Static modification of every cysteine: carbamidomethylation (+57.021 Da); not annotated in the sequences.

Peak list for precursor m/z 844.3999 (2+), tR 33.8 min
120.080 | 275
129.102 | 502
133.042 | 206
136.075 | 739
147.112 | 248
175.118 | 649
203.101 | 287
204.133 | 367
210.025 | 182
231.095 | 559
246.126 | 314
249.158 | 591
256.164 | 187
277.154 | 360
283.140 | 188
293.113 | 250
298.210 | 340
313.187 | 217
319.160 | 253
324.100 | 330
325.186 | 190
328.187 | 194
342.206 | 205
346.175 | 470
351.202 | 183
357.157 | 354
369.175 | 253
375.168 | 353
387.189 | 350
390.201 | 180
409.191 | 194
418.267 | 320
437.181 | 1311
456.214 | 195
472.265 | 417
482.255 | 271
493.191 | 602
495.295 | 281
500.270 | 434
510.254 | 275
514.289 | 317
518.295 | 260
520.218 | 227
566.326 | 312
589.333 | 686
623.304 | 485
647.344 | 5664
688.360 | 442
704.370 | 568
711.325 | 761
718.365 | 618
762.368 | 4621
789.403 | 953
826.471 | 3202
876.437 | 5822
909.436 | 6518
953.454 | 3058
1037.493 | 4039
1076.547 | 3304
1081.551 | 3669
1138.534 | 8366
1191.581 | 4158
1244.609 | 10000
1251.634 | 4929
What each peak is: [(175.118, "y1"), (518.295, "y4"), (589.333, "y5"), (718.365, "y6"), (789.403, "y7"), (876.437, "y8"), (1076.547, "y10"), (1191.581, "y11"), (500.270, "y4-H2O"), (120.080, "Imm-F"), (136.075, "Imm-Y")]
Assignment: GFYEDSISAEALTER (near certain)
Precursor error: +6.8 ppm
Backbone bonds with an ion: 8 of 14
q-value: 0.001

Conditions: Derived from Polytomella sp. SAG 198.80. Proteins were digested with trypsin. Tandem mass spectra were obtained on Q Exactive HF.